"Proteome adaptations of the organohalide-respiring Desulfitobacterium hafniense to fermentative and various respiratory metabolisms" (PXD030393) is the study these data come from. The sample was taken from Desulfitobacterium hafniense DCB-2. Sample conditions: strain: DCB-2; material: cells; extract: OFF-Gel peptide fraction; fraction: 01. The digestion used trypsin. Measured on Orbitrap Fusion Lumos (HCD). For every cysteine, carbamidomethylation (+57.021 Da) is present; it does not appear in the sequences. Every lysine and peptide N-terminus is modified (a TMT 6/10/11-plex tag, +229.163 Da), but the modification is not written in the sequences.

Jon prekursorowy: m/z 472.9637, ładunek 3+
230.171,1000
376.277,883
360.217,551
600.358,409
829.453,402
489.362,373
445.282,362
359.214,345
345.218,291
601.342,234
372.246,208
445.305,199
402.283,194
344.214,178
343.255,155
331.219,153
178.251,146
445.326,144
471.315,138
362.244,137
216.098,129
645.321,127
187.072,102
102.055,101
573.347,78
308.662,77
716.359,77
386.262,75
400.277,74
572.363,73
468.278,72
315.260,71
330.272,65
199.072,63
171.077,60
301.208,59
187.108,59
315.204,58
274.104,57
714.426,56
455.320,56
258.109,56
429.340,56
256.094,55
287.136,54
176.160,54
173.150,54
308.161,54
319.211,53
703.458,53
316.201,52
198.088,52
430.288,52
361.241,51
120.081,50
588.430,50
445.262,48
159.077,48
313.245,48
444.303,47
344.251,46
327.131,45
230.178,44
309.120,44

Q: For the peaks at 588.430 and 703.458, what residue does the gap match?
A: The separation is 115.028, consistent with aspartate (D) at residue mass 115.027.

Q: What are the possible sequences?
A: IEEIDVLK
Confidence in the match: near certain

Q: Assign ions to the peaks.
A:
  230.171 cleaved tag
  376.277 y1
  829.453 b5
  489.362 y2
  601.342 b3
  343.255 b1
  102.055 Imm-E
  573.347 a3
  315.260 a1
  714.426 b4
  703.458 y4
  588.430 y3
  444.303 a2

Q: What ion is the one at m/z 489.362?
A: For m/z 489.362, the assignment is y2: the last 2 residues (LK), charge 1+.

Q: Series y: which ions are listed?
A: y1, y2, y3 and y4.

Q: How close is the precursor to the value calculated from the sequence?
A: Using the theoretical m/z of 472.9620, one obtains an error of +3.6 ppm.